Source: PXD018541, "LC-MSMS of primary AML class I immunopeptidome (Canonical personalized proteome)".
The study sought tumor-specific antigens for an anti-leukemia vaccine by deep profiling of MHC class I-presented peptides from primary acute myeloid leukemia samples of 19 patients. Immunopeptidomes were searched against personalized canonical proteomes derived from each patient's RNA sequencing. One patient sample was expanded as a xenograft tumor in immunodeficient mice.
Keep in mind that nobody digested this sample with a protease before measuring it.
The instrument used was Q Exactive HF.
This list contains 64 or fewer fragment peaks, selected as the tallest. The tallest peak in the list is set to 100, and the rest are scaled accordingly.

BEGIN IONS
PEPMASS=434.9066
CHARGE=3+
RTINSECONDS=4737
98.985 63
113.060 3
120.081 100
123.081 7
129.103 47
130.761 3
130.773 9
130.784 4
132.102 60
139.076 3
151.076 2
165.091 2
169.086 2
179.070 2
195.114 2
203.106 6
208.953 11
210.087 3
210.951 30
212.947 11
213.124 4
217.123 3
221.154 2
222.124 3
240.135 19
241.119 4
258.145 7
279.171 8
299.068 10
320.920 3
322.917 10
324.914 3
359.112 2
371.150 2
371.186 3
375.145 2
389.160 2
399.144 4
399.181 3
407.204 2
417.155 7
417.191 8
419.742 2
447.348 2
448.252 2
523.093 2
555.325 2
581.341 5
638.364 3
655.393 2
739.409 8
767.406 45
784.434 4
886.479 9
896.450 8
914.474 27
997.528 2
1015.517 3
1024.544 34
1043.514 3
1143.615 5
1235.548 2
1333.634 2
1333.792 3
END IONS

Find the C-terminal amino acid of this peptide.
Residue: leucine or isoleucine (L/I).

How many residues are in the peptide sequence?
Number of residues: 11.

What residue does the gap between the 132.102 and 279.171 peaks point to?
With a residue mass of 147.068, phenylalanine (F) matches the gap of 147.069.

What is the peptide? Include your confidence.
KEPDRIVGEFL (confident, 99%)

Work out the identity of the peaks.
imm(F) (120.081), y1 (132.102), b2-H2O (240.135), b2-NH3 (241.119), b2 (258.145), y2 (279.171), b7 2+ (419.742), b8 2+ (448.252), int. PDRIV (581.341), int. PDRIVG (638.364), b6 (739.409), b9 (1024.544)

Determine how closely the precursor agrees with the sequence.
Calculation gives m/z 434.9066, hence an error of 0.0 ppm.

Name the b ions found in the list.
b2, b6, b7, b8 and b9.

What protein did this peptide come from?
Squalene monooxygenase (SQLE, Q14534), residues 157 to 167.

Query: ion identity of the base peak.
m/z 120.081: imm(F), the immonium ion of phenylalanine.